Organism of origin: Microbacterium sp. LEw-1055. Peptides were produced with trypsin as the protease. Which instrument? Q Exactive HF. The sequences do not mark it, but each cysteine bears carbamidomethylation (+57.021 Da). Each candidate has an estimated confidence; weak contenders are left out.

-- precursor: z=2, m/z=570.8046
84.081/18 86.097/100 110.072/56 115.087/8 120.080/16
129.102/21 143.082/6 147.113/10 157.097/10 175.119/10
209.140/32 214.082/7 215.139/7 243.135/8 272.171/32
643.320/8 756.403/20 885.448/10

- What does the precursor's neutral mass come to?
  (m/z − 1.00728) × 2 = 1139.595 Da.

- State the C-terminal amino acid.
  Arginine (R)

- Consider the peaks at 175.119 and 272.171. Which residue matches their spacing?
  The interval measures 97.052 and matches proline (P), residue mass 97.053.

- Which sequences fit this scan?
  AALELQNEPR (confidence 0.99)

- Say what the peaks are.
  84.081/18[unknown] 86.097/100[imm L/I] 110.072/56[unknown] 115.087/8[a2] 120.080/16[unknown]
129.102/21[unknown] 143.082/6[b2] 147.113/10[unknown] 157.097/10[unknown] 175.119/10[y1]
209.140/32[unknown] 214.082/7[unknown] 215.139/7[internal-LE-CO] 243.135/8[internal-LE] 272.171/32[y2]
643.320/8[y5] 756.403/20[y6] 885.448/10[y7]

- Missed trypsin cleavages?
  None were missed.